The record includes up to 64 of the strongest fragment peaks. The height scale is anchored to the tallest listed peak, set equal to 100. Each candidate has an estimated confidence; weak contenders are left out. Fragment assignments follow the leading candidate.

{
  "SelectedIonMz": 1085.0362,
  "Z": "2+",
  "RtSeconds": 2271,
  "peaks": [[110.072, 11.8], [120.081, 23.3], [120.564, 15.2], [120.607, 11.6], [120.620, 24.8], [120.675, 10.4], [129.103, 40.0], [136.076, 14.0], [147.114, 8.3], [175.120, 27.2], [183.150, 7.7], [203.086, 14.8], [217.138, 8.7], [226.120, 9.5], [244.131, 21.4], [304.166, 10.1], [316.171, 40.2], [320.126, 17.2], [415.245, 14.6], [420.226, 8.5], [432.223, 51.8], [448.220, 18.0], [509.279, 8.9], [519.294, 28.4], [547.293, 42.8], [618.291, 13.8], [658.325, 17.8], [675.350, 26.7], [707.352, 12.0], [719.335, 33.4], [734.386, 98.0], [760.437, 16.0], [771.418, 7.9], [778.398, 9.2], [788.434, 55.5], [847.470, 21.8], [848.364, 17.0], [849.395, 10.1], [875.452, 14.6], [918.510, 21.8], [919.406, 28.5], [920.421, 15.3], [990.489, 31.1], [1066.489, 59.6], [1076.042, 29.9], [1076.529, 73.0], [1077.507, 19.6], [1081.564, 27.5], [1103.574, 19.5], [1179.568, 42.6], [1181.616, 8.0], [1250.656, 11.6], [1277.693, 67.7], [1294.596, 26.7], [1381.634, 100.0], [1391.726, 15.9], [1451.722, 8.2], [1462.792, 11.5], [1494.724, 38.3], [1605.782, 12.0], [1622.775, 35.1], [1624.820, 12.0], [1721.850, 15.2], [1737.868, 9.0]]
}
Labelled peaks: 175.120 [y1 +R], 304.166 [y2 +E], 432.223 [y3 +Q], 618.291 [y5 +AD], 719.335 [y6 +T], 848.364 [y7 +E], 919.406 [y8 +A], 1066.489 [y9 +F], 1179.568 [y10 +I], 1294.596 [y11 +D], 1381.634 [y12 +S], 1494.724 [y13 +I], 1721.850 [y15 +VQ], 244.131 [b2 +KD], 448.220 [b4 +GF], 547.293 [b5 +V], 675.350 [b6 +Q], 788.434 [b7 +I], 875.452 [b8 +S], 990.489 [b9 +D], 1103.574 [b10 +I], 1250.656 [b11 +F], 1622.775 [b15], 226.120 [b2-H2O], 658.325 [b6-NH3], 771.418 [b7-NH3], 1605.782 [b15-NH3], 420.226 [a4], 519.294 [a5], 760.437 [a7], 1076.042 [precursor-H2O(2+)], 1076.529 [precursor-NH3(2+)], 320.126 [int DGF], 120.081 [imm(F)]
Peptide matches:
- KDGFVQISDIFAETADQER	99%
PTMs: none | Calculated monoisotopic mass: 2168.0386 Da | Error: +8.9 ppm | Backbone bonds with an ion: 16 of 18 | Protein: Rubrerythrin (rbr, P24931) | Residues: 36-54 | Order not fixed by the main ion series: K1-D2, G3-F4
Apparently also in the isolation window: AMLVYEANPVYALPQGSAFK [z=2] - 147.114 [y1], 203.086 [b2], 316.171 [b3], 707.352 [b6], 734.386 [y7], 847.470 [y8], 918.510 [y9], 1277.693 [y12]

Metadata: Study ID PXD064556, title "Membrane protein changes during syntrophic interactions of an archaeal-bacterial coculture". Species in the dataset: Nitratidesulfovibrio vulgaris str. Hildenborough and Methanococcus maripaludis S2. Digestion enzyme: trypsin. Fragment spectra were generated by HCD and measured on Orbitrap Exploris 480.